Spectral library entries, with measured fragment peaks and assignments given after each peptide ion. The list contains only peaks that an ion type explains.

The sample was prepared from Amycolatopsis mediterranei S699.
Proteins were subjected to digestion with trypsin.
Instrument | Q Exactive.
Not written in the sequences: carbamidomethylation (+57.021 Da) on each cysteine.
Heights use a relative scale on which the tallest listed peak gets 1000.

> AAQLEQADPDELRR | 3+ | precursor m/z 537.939
115.087, 152 <a(2)>
143.081, 139 <b(2)>
159.076, 224 <internal AD-CO>
175.119, 183 <y(1)>
187.071, 171 <internal AD>
200.102, 63 <internal AQ>
271.140, 112 <b(3)>
287.176, 75 <y(4)^2+>
393.216, 1000 <y(6)^2+>
486.248, 89 <y(8)^2+>
541.768, 79 <y(9)-NH3^2+>
550.276, 136 <y(9)^2+>
605.790, 65 <y(10)-H2O^2+>
614.800, 217 <y(10)^2+>
671.341, 273 <y(11)^2+>
726.862, 103 <y(12)-NH3^2+>
785.426, 152 <y(6)>
Confidence: almost certain, 99%

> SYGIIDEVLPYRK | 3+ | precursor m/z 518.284
129.102, 24 <y(1)-H2O>
136.076, 225 <Imm-Y>
143.118, 268 <internal GI-CO>
171.113, 84 <internal GI>
201.123, 22 <internal ID-CO>
223.107, 1000 <a(2)>
229.119, 32 <internal ID>
245.075, 24 <internal DE>
251.102, 103 <b(2)>
282.168, 41 <y(4)^2+>
308.124, 106 <b(3)>
344.143, 29 <internal DEV>
358.160, 32 <internal IDE>
457.228, 34 <internal IDEV>
466.281, 23 <y(3)>
563.328, 578 <y(4)>
566.820, 44 <y(9)^2+>
676.413, 246 <y(5)>
775.482, 182 <y(6)>
904.526, 93 <y(7)>
1019.551, 263 <y(8)>
1132.632, 33 <y(9)>
Confidence: almost certain, 99%

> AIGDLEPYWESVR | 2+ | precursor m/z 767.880
157.133, 393 <a(2)>
175.119, 38 <y(1)>
185.128, 164 <b(2)>
286.137, 54 <internal IGD>
357.176, 158 <b(4)>
361.218, 38 <y(3)>
468.737, 48 <y(7)^2+>
676.342, 42 <y(5)>
936.454, 1000 <y(7)>
1065.487, 268 <y(8)>
1178.576, 63 <y(9)>
1350.638, 284 <y(11)>
Confidence: almost certain, 99%

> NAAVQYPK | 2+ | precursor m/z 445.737
70.066, 278 <Imm-P>
72.081, 584 <Imm-V>
84.081, 169 <Imm-K-NH3>
87.056, 443 <a(1)>
101.071, 138 <Imm-Q>
129.102, 251 <y(1)-H2O>
143.081, 156 <internal AA>
143.118, 233 <internal AV-CO>
147.112, 189 <y(1)>
158.092, 1000 <a(2)>
171.112, 139 <internal AV>
186.087, 540 <b(2)>
228.133, 134 <internal VQ>
244.165, 874 <y(2)>
257.124, 180 <b(3)>
299.170, 379 <internal AVQ>
407.227, 386 <y(3)>
518.260, 164 <y(4)-NH3>
535.285, 280 <y(4)>
634.354, 491 <y(5)>
705.392, 577 <y(6)>
Confidence: highly likely, 90%